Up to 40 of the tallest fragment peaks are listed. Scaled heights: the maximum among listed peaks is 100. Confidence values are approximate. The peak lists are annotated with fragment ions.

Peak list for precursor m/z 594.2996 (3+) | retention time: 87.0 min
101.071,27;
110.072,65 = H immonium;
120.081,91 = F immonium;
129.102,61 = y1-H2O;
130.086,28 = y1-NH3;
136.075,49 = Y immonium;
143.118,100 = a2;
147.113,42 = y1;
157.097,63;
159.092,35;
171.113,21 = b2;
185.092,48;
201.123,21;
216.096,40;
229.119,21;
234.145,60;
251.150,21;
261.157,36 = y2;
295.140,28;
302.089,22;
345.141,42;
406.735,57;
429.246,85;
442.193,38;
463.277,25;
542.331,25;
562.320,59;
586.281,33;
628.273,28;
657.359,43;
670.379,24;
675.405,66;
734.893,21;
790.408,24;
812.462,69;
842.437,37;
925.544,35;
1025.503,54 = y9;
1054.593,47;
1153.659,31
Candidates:
1. GLFGIHMPGYYNAVNK [highly likely]
Mods: none
Elemental formula: C83H121N21O21S
Calculated monoisotopic mass: 1779.8767 Da
Intensity explained: 32%
Bonds covered: 4 of 15
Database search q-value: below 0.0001
Precursor neutral mass: 1779.877 Da
Order taken from the database: G1-L2, F3-M7, P8-V14

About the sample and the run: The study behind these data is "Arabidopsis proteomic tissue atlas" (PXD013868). Taxon: Arabidopsis thaliana. Sample details: strain: Columbia-0; genotype: wild type. Peptides were produced with trypsin as the protease. The mass spectrometer used was Q Exactive HF, with HCD as the fragmentation method.